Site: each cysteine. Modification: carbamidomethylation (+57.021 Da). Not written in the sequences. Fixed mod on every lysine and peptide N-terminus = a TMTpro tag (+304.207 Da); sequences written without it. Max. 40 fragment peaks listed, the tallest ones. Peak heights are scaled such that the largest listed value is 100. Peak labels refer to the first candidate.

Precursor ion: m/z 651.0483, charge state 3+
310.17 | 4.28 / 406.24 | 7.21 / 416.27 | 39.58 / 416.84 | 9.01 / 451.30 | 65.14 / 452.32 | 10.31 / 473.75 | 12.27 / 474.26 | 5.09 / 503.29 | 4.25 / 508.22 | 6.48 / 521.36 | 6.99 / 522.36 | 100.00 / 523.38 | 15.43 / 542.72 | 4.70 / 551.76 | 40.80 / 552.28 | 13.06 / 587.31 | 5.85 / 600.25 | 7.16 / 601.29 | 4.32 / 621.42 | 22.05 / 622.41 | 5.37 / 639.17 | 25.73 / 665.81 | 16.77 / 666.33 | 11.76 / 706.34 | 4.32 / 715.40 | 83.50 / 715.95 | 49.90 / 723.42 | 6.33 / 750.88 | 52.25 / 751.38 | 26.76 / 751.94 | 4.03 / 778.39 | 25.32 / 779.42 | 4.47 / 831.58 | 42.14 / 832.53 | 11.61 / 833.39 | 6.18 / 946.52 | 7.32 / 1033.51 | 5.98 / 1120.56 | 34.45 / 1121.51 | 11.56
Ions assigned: 406.24 = b1 | 416.27 = y5++ | 451.30 = y1 | 452.32 = y1 isotope | 473.75 = b7++ | 508.22 = b8-H2O++ | 522.36 = y2 | 523.38 = y2 isotope | 551.76 = b9-H2O++ | 600.25 = b10-H2O++ | 621.42 = y3 | 622.41 = y3 isotope | 665.81 = b11++ | 706.34 = b12-H2O++ | 715.40 = b12++ | 750.88 = b13++ | 778.39 = b5 | 779.42 = b5 isotope | 831.58 = y5 | 832.53 = y5 isotope | 946.52 = b7 | 1033.51 = b8 | 1120.56 = b9 | 1121.51 = b9 isotope
Peptide call: TPTSSPASSPLVAK (99%)
Modifications: only the fixed ones; Formula: C74[13C]14H149N17[15N]4O27; Mass error: -2.7 ppm; Share of listed intensity explained: 77%; From protein: Ribosomal RNA processing protein 1 homolog B (RRP1B, Q14684); Protein positions: 728-741; Taxon: Homo sapiens; Order not fixed by the main ion series: P2-S5, P6-A7, P10-L11

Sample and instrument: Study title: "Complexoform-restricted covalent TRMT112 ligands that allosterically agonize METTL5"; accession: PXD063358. The biological source of the sample is Homo sapiens. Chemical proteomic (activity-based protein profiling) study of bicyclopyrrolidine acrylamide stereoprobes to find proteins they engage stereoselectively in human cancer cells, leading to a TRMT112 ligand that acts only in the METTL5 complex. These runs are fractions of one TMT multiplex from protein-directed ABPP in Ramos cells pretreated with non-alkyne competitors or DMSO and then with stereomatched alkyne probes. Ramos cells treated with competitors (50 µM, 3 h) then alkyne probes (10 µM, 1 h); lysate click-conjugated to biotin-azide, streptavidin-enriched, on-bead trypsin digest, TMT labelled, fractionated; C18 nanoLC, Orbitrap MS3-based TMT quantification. Sample details: strain: Ramos; material: cells; extract: streptavidin enrichment of probe-labelled proteins (protein-directed ABPP); method: TMT multiplex, MS3, Orbitrap; multiplexed conditions: DMSO or competitors FWG-1A, FWG-1B, FWG-2A, FWG-2B (50 µM, 3 h) followed by alkyne probes FWG-3A, FWG-3B, FWG-4A, FWG-4B (10 µM, 1 h); fraction: 08. Proteolysis was carried out with trypsin. Fragmentation was done with CID. Fragment tolerance: 0.5 m/z.